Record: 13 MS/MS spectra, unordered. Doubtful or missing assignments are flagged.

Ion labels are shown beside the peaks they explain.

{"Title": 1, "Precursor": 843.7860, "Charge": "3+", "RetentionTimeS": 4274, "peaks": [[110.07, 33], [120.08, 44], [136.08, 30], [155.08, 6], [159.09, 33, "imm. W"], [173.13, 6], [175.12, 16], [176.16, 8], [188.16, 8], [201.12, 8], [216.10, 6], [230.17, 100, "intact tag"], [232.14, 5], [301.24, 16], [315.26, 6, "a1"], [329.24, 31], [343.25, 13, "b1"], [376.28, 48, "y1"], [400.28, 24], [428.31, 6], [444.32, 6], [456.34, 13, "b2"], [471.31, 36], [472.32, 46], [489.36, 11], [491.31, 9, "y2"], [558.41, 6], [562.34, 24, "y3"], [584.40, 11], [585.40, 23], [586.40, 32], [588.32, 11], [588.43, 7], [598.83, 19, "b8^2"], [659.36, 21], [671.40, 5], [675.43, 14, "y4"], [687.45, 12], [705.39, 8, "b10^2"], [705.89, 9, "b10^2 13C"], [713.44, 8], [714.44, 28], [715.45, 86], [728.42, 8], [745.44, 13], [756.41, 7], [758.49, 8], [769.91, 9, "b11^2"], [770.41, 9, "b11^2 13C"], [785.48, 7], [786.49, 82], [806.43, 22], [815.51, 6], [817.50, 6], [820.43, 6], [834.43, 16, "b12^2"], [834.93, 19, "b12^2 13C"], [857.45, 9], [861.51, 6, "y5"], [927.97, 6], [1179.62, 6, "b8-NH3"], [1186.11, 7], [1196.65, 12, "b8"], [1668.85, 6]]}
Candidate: [TMT6plex]-ILPRENEDVNEEWLADK[TMT6plex] at M+1 - 0.99

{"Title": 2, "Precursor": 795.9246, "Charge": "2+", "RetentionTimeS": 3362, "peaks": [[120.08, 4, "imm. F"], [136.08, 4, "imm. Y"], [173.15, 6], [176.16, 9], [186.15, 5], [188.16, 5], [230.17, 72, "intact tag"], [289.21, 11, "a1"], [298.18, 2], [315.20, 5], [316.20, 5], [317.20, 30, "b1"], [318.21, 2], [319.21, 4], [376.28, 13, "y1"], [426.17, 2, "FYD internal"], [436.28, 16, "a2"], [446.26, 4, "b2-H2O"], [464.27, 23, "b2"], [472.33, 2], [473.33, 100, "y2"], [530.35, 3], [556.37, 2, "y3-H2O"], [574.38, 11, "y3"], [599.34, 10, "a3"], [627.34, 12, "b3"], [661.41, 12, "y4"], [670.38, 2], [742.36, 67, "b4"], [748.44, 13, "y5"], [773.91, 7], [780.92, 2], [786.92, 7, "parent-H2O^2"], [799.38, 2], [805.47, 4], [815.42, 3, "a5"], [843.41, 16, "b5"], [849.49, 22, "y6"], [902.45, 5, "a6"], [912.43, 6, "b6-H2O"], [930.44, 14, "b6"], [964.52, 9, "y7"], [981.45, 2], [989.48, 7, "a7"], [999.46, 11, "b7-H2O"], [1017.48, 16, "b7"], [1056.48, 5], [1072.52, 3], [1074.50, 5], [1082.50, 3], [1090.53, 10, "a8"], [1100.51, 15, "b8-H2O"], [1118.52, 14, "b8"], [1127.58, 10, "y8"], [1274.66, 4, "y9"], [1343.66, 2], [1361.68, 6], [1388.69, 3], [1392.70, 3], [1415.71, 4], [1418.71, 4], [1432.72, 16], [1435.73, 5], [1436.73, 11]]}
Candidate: [TMT6plex]-SFYDTSSTPK[TMT6plex] - 0.99

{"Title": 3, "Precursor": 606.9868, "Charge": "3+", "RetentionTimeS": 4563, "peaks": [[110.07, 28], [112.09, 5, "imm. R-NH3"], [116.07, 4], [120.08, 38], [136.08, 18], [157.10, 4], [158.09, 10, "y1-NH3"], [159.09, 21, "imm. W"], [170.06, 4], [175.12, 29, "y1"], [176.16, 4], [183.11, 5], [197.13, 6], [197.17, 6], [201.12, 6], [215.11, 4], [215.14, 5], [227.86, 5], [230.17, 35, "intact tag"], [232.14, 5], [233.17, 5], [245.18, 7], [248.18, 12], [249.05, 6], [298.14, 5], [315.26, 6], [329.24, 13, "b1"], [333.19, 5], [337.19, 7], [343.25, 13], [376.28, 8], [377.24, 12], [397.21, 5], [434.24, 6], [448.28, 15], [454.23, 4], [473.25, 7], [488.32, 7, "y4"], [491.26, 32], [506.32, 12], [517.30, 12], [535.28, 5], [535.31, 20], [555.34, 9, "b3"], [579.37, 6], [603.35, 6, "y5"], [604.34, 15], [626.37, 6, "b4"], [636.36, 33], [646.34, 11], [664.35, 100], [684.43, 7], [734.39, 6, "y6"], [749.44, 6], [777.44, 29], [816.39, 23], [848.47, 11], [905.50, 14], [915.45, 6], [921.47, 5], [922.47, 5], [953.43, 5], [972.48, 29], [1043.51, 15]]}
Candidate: [TMT6plex]-VPEANSAWMDTVIR at M+1 - 0.90

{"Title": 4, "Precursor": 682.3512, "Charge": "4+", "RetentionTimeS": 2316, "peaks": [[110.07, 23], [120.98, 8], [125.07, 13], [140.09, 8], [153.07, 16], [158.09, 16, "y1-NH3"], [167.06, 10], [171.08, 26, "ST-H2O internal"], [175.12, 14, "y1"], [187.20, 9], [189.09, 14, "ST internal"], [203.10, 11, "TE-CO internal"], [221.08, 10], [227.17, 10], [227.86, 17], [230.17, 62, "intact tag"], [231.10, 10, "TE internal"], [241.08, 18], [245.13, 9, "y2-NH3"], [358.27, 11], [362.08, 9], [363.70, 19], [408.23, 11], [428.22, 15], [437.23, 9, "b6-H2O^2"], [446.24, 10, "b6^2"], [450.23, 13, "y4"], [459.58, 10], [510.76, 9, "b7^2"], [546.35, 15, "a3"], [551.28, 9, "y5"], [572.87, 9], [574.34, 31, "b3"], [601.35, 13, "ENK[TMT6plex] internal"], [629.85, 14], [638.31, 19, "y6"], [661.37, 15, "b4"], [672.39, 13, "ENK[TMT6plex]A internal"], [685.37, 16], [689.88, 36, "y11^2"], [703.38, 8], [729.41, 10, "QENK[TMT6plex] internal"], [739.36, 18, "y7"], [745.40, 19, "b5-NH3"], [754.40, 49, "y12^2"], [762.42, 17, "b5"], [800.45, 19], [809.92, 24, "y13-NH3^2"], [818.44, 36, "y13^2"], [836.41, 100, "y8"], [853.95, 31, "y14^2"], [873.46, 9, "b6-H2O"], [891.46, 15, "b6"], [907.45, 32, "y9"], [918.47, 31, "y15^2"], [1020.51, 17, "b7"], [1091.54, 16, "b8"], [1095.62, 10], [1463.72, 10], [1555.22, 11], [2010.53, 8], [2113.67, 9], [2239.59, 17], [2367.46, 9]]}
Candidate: K[TMT6plex]SESTEEAQENK[TMT6plex]APTSTSTSR - 0.85; [TMT6plex]-KSESTEEAQENK[TMT6plex]APTSTSTSR - 0.15

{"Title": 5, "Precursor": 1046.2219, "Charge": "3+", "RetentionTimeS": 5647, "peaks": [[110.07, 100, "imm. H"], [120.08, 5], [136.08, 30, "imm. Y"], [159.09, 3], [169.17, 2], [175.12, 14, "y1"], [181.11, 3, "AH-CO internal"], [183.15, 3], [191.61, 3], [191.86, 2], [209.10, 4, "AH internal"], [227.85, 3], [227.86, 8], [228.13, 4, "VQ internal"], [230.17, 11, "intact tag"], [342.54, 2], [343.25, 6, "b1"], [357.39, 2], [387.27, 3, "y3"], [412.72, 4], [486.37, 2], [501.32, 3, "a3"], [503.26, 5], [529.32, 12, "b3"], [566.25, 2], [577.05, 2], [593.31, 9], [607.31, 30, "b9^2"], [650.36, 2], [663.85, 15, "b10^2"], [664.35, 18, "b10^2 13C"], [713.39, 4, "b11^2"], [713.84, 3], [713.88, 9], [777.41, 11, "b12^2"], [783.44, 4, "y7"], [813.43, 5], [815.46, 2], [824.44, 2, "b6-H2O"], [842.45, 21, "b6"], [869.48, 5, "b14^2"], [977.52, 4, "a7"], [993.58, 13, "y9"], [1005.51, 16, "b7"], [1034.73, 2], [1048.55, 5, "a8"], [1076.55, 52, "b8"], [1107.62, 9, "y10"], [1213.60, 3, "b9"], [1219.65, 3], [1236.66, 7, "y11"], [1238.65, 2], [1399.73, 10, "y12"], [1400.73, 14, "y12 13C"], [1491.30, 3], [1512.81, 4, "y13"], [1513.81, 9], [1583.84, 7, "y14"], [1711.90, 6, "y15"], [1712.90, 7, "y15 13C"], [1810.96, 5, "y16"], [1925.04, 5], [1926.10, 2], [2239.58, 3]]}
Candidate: [TMT6plex]-LGEPSEYAHLVQAIYENPLLN[Ammonia-loss]GEVIR - 0.70

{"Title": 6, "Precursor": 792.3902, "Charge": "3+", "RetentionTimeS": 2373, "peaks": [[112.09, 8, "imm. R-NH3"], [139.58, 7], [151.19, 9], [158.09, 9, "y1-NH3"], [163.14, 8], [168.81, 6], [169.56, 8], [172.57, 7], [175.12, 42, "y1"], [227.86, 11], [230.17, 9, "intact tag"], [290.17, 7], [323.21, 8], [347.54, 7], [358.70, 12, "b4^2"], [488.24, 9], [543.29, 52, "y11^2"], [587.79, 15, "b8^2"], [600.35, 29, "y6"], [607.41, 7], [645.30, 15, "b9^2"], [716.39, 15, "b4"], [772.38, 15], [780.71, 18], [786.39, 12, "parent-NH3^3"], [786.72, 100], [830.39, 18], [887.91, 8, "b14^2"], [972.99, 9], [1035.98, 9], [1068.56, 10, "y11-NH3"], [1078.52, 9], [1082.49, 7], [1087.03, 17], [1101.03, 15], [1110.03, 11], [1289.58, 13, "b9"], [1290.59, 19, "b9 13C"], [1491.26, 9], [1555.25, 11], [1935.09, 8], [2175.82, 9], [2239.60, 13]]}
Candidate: [TMT6plex]-TRNDEEEADSGGQRPASGIR at M+1 - 0.90

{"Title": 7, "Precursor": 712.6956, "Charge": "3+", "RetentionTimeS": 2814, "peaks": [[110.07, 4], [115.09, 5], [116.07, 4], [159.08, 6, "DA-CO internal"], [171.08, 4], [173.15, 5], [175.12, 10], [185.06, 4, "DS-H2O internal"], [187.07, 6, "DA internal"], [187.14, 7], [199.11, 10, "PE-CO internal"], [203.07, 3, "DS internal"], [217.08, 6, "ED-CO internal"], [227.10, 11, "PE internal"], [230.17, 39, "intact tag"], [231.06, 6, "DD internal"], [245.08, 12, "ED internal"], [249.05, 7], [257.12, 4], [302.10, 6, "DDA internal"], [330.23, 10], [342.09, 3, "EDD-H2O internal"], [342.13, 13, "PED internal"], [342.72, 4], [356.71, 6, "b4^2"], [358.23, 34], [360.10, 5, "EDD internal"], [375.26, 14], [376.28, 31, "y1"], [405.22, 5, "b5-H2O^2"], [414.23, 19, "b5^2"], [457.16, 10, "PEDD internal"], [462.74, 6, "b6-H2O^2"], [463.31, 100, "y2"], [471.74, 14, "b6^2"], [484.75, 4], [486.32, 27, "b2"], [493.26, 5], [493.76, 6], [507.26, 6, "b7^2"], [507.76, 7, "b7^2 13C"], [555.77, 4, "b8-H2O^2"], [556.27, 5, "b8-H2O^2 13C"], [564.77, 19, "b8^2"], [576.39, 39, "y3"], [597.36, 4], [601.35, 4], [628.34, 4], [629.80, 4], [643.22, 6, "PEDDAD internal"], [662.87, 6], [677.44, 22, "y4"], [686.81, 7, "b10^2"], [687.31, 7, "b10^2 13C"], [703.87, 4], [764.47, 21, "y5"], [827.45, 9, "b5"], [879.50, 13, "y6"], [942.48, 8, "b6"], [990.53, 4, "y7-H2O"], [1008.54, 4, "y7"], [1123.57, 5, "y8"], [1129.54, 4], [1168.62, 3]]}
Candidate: QK[TMT6plex]PEDDADEDSTLSK[TMT6plex] - 0.80; K[TMT6plex]QPEDDADEDSTLSK[TMT6plex] - 0.20

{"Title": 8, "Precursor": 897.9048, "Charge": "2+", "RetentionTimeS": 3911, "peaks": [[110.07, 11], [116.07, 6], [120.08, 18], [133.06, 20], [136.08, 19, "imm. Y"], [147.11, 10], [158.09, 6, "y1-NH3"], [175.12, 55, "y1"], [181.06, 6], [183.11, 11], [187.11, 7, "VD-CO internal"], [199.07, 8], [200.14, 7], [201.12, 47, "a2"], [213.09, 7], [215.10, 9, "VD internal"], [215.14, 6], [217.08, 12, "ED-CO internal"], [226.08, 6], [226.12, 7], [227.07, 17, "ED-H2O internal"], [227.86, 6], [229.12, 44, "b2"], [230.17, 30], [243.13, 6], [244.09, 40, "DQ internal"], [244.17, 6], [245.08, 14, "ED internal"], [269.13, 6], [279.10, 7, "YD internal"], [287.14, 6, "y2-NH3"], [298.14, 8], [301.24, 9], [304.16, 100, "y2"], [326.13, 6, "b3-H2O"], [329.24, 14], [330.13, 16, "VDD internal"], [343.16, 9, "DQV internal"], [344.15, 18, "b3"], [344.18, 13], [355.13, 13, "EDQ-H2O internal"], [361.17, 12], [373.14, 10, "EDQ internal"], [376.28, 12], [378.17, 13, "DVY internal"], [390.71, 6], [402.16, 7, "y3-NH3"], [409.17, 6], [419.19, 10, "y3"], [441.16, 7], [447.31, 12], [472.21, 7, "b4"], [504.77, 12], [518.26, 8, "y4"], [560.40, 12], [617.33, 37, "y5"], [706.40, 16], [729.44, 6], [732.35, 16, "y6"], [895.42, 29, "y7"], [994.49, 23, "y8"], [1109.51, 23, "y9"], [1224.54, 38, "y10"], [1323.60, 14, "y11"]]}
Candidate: VEDQVDDVYDVVDER - 0.99

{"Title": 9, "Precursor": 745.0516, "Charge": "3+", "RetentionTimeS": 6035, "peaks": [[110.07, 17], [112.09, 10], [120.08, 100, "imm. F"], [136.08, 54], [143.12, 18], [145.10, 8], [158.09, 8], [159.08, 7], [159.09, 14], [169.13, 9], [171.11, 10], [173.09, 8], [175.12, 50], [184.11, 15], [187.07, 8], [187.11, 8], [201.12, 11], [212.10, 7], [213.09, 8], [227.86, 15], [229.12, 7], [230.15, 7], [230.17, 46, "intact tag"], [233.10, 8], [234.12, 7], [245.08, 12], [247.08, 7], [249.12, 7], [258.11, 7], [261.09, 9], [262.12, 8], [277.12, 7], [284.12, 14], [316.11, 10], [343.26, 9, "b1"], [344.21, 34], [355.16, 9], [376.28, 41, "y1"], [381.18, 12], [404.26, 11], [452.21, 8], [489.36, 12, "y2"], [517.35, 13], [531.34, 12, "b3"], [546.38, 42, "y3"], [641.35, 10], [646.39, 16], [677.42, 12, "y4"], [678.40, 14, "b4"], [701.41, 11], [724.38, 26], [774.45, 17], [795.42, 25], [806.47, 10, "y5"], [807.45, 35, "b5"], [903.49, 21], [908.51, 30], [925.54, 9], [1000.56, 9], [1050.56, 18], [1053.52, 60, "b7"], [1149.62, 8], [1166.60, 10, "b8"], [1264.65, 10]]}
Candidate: [TMT6plex]-LSTFEMDIMEEMGIK[TMT6plex] at M+1 - 0.99

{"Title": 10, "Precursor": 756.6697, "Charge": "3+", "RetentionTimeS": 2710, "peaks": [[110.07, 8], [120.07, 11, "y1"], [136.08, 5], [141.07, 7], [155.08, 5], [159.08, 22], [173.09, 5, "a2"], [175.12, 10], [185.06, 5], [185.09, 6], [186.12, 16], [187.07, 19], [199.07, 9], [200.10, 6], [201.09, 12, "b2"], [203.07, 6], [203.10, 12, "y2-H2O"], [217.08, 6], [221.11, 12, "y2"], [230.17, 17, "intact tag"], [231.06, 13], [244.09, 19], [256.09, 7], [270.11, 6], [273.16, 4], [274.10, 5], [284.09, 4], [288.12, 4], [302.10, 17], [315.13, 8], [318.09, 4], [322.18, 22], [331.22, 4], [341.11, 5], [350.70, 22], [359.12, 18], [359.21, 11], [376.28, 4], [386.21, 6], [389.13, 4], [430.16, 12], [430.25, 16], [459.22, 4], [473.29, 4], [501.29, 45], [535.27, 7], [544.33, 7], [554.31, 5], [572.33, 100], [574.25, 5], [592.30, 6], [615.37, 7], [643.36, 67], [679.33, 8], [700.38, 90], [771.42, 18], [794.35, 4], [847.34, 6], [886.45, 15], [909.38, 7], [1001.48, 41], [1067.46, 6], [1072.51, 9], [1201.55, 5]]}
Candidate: EAAAAGADDAESADDSGK[TMT6plex]GETT - 0.60

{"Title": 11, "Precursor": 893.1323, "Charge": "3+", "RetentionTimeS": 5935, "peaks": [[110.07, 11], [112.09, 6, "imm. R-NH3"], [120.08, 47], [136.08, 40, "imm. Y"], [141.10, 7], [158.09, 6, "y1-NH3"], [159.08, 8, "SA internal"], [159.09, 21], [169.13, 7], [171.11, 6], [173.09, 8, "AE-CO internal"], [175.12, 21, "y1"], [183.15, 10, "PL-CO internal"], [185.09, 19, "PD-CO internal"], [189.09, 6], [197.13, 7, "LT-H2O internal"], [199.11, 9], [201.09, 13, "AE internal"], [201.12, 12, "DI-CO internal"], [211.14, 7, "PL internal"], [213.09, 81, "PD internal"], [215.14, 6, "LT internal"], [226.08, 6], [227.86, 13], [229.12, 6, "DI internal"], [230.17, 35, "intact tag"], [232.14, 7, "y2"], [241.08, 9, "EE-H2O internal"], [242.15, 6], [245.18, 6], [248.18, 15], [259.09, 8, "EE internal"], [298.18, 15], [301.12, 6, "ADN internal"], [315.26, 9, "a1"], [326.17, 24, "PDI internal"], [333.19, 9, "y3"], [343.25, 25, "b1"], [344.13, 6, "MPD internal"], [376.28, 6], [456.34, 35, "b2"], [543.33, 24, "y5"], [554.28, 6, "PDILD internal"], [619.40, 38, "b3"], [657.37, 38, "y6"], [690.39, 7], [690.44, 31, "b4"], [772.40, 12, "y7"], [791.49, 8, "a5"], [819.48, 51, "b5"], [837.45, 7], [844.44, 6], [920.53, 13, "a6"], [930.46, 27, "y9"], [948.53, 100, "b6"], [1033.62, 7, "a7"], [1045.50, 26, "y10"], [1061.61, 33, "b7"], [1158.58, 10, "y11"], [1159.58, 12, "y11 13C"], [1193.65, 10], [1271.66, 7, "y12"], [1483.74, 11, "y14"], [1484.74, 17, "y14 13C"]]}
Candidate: [TMT6plex]-LLYAEEIMPDILDSADNPLTGR at M+2 - 0.99

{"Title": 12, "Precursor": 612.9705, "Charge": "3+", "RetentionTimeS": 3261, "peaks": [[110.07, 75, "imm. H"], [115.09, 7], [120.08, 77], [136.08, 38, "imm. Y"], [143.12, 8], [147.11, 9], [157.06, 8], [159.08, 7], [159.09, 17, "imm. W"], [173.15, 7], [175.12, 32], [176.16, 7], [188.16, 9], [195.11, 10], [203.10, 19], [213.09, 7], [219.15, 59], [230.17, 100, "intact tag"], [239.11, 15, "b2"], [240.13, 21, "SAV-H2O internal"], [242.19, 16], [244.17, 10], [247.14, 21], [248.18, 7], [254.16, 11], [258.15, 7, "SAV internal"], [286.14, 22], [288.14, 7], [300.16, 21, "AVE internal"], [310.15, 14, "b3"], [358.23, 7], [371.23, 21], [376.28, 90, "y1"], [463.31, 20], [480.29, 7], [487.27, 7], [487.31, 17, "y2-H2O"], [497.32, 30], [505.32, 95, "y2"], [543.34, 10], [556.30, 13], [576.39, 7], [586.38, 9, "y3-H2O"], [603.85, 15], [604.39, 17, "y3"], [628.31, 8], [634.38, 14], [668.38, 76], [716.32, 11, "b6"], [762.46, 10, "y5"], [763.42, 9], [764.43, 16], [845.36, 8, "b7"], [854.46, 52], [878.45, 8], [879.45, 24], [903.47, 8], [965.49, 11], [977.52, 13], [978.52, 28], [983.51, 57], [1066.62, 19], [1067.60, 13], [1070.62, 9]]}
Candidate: THAYGWETESAVEK[TMT6plex] - 0.99

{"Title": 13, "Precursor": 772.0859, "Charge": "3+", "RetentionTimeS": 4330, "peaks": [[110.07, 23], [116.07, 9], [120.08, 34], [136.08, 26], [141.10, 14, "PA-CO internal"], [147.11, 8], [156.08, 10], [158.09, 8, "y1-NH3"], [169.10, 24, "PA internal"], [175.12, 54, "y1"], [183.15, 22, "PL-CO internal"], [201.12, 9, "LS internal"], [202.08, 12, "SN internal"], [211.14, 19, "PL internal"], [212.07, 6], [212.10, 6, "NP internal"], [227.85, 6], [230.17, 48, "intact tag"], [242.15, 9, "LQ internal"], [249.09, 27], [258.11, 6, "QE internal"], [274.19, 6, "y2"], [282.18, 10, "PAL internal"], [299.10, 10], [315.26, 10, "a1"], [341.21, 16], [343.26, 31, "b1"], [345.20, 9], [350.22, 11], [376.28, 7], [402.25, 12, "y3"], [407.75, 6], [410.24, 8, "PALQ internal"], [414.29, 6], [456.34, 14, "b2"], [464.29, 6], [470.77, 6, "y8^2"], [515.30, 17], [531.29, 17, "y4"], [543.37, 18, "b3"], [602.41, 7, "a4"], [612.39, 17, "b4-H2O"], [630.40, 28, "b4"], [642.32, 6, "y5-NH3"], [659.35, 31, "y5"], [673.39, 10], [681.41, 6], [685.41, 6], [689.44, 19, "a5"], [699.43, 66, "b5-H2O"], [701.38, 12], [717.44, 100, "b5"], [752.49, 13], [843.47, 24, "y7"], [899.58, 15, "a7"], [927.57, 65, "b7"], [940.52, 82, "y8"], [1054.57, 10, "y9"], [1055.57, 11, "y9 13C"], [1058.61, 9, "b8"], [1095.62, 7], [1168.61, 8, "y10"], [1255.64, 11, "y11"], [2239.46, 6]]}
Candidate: [TMT6plex]-LLSSSPLMSNNPALQEQVR at M+1 - 0.99

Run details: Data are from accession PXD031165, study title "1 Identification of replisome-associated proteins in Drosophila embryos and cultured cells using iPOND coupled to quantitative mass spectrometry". The biological material was derived from Drosophila melanogaster. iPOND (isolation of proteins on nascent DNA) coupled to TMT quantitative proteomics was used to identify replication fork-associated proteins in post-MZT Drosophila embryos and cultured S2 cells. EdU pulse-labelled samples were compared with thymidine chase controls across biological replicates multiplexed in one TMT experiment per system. Sample details: extract: iPOND streptavidin pull-down of EdU-labelled nascent chromatin; multiplexed conditions: EdU pulse and thymidine chase replicates. Protein digestion was performed with trypsin. Fragmentation type: HCD.